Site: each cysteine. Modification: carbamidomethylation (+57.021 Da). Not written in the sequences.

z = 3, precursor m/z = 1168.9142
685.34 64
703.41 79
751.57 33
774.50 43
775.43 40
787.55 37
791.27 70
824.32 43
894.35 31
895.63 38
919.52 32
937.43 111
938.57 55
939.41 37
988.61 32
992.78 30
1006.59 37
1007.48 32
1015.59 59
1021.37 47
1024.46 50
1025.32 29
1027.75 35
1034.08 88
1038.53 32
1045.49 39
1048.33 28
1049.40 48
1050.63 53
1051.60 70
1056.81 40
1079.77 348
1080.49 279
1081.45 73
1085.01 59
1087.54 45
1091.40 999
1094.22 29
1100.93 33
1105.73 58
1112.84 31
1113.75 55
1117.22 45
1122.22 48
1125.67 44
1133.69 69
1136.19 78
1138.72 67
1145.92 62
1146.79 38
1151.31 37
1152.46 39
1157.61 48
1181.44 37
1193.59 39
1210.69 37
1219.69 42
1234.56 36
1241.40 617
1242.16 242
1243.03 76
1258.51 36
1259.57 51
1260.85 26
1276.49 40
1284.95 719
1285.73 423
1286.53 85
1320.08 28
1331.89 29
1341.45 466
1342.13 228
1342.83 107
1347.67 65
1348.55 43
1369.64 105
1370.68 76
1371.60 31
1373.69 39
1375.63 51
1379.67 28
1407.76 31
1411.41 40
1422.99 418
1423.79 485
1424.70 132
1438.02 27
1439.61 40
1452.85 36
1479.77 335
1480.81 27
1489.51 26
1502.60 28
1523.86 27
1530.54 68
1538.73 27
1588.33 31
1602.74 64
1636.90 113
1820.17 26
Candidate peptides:
- AYPDTLYISPLIGPDTVSTMPDAAVEAFLDHGK | 0.90
Mods: none
Molecular formula: C159H242N36O51S
Bonds covered: 10 of 32
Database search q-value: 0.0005
Protein: Transaldolase (KP509_30G056600, A0A8T2R3M2)
Position in protein: 373-405
Precursor neutral mass: 3503.721 Da
Marked peaks: 787.55 = y7; 824.32 = b7; 937.43 = b8; 938.57 = b8 iso1; 1015.59 = y9; 1024.46 = b9; 1025.32 = b9 iso1; 1079.77 = y21^2; 1136.19 = y22^2; 1157.61 = y11; 1234.56 = b11; 1241.40 = y24^2; 1284.95 = y25^2; 1341.45 = y26^2; 1347.67 = b12; 1348.55 = b12 iso1; 1369.64 = y13; 1370.68 = y13 iso1; 1422.99 = y27^2

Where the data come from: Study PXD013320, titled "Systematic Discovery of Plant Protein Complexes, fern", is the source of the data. The biological material was derived from Ceratopteris richardii. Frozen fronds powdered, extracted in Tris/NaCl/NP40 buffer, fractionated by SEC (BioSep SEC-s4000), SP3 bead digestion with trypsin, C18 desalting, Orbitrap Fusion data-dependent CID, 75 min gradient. Sample conditions: run type: fraction series; material: frond extract; extract: native extract, size exclusion chromatography. Enzyme used for proteolysis: trypsin. Note that the instrument was Orbitrap Fusion. Expect fragment mass errors of up to 0.5 m/z.